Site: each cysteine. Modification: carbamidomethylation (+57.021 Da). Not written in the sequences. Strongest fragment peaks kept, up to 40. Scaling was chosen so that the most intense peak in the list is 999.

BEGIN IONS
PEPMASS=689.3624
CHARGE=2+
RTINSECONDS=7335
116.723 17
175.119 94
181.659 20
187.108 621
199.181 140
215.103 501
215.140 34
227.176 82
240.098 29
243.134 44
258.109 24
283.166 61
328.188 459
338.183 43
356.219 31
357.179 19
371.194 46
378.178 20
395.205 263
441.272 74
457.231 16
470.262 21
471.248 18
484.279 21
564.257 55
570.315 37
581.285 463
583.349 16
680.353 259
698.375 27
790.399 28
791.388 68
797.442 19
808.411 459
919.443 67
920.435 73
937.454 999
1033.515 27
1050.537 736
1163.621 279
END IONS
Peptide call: DVLLEQVWGYR
Probability: 99%
Other candidates: n/a
Error: +1.0 ppm | Protein: DNA-binding response regulator MtrA (mtrA, P9WGM7) | Position in protein: 176-186 | Organism: Mycobacterium tuberculosis | Residues the ladder does not order: D1-V2
Fragment assignments: y1 = 175.119 | y2 = 338.183 | y3 = 395.205 | y4 = 581.285 | y5 = 680.353 | y6 = 808.411 | y7 = 937.454 | y8 = 1050.537 | y9 = 1163.621 | b2 = 215.103 | b3 = 328.188 | b4 = 441.272 | b5 = 570.315 | b6 = 698.375 | b7 = 797.442 | y3-NH3 = 378.178 | y4-NH3 = 564.257 | y6-NH3 = 791.388 | y7-H2O = 919.443 | y7-NH3 = 920.435 | y8-NH3 = 1033.515 | a2 = 187.108 | LL-CO internal = 199.181 | LE-CO internal = 215.140 | LL internal = 227.176 | EQ-H2O internal = 240.098 | LE internal = 243.134 | EQ internal = 258.109 | LLE internal = 356.219 | EQV internal = 357.179 | LEQ internal = 371.194 | LEQV internal = 470.262 | LLEQ internal = 484.279

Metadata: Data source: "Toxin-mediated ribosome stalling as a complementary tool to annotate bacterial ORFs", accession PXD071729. The sample comes from Mycobacterium tuberculosis H37Rv. The sample was digested using trypsin. MS instrument: Orbitrap Eclipse.